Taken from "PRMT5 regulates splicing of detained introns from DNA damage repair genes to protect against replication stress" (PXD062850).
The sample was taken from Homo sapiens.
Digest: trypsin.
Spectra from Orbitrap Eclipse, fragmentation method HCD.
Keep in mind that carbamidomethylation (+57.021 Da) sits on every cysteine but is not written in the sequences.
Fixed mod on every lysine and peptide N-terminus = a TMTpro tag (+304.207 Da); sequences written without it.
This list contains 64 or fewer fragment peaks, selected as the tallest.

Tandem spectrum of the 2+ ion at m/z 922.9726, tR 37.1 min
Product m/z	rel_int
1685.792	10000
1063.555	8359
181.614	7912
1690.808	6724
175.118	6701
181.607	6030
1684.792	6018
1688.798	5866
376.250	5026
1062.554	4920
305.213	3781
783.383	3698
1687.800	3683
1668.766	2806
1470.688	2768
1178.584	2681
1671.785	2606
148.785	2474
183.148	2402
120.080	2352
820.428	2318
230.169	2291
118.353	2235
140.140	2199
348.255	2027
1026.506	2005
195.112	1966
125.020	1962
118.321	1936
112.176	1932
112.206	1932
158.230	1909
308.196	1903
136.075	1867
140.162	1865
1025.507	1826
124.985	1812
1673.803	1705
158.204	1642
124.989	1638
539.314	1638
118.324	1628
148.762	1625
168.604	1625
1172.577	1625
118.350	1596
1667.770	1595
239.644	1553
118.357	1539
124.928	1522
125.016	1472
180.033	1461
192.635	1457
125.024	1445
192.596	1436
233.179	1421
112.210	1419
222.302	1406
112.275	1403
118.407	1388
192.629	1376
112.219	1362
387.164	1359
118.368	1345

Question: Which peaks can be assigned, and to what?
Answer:
175.118 y_1 +R
820.428 y_6
1062.554 y_8 +LE
376.250 b_1 +A
539.314 b_2 +Y
783.383 b_4 +ED
1025.507 b_6 +LE
1172.577 b_7 +F
348.255 a_1
120.080 imm F
136.075 imm Y
305.213 tag ion
1026.506 b_6 iso1

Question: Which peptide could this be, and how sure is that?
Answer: AYEDLEFQQLER
Confidence: secure

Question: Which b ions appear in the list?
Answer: b1, b2, b4, b6 and b7.